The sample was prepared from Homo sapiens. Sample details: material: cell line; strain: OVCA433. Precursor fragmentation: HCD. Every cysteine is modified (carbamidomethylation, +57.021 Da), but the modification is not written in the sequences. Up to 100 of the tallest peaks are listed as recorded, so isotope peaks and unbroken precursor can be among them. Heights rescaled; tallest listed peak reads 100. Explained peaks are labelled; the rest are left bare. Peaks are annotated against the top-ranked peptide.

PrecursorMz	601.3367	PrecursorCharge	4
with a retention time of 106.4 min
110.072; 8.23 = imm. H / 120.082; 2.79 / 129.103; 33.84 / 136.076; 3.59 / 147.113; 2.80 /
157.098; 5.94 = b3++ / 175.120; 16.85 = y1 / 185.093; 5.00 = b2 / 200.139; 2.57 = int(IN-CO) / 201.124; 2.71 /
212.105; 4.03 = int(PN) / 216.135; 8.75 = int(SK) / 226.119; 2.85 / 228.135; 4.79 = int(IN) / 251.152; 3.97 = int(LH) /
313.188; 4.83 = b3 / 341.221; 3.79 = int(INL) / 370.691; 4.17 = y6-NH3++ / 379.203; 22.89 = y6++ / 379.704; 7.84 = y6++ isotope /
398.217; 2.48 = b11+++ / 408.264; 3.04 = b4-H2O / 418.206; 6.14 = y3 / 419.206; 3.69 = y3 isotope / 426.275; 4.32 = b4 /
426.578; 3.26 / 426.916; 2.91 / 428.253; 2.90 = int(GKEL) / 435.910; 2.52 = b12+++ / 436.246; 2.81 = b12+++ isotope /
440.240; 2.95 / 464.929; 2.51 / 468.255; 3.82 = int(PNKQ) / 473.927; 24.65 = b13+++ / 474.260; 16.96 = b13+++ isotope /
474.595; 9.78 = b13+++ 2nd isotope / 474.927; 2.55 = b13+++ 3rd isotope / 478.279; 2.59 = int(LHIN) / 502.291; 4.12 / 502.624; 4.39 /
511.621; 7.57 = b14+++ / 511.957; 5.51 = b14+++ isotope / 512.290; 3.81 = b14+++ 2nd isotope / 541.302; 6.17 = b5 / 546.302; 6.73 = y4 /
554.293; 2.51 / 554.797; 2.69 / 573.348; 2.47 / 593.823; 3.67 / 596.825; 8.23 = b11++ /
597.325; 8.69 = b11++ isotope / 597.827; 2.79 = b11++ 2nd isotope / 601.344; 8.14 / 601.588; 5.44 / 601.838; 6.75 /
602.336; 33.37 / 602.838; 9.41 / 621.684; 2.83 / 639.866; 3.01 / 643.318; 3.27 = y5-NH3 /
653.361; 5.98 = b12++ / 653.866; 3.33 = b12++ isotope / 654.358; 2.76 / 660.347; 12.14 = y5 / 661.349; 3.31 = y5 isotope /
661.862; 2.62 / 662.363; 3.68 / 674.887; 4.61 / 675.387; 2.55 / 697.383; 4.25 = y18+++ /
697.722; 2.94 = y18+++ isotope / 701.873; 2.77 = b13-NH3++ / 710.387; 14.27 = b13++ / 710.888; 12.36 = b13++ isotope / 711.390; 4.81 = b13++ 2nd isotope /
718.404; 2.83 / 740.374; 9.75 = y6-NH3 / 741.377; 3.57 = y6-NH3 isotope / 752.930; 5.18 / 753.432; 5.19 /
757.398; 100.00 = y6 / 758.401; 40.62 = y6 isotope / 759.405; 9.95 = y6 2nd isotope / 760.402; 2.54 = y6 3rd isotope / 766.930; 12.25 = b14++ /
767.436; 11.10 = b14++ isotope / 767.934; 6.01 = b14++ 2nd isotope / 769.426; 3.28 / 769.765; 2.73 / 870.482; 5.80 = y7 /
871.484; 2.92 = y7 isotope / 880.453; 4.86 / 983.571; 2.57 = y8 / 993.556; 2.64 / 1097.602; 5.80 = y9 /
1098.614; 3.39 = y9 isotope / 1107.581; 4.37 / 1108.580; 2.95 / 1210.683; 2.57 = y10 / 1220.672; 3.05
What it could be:
#1 PSKLDSGKELHINLIPNKQDR [secure]
Molecular formula: C104H176N32O33; Intensity explained: 72%; Neutral mass: 2401.318 Da